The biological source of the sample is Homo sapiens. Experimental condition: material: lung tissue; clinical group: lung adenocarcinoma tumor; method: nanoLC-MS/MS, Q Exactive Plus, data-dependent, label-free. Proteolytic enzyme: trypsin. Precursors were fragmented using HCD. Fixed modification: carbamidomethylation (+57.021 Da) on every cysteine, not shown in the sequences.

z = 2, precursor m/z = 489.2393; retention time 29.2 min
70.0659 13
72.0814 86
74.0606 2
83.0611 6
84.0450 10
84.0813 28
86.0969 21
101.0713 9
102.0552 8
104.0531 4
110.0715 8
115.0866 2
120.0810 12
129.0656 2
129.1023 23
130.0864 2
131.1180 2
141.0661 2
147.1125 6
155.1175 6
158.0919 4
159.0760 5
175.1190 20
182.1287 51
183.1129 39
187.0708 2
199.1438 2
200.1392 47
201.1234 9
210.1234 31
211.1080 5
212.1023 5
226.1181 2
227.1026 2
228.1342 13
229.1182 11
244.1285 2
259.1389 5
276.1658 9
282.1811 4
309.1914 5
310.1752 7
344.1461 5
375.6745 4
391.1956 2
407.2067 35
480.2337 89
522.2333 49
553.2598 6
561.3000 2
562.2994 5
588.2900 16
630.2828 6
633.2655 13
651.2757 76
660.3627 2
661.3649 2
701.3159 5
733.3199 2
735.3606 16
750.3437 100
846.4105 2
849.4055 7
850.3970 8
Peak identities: y1 = 175.1190 | y2 = 276.1658 | y3 = 407.2067 | y4 = 522.2333 | y5 = 651.2757 | y6 = 750.3437 | y6²⁺ = 375.6745 | y7 = 849.4055 | b2 = 228.1342 | y1-NH3 = 158.0919 | y2-NH3 = 259.1389 | y5-H2O = 633.2655 | y6-NH3 = 733.3199 | b2-H2O = 210.1234 | b2-NH3 = 211.1080 | b3-H2O = 309.1914 | b3-NH3 = 310.1752 | b5-H2O = 553.2598 | a1 = 101.0713 | a2 = 200.1392 | prec-H2O²⁺ = 480.2337 | internal VV = 199.1438 | internal VE-CO = 201.1234 | internal VE = 229.1182 | internal VEN[+0.9840] = 344.1461 | Imm-V = 72.0814 | Imm-T = 74.0606 | Imm-E-H2O = 84.0450 | Imm-E = 102.0552 | Imm-M = 104.0531
Assignment: QVVEN[+0.9840]MTR
Chance of being right: 99%
Modified residues: deamidation on N5
Theoretical neutral mass: 976.4648 Da
Matched intensity: 68%
Bonds covered: 7 of 7
Source protein: Lysosomal alpha-glucosidase (GAA, P10253)
Residues: 386-393
Species: Homo sapiens
Precursor neutral mass: 976.464 Da
Order not fixed by the main ion series: none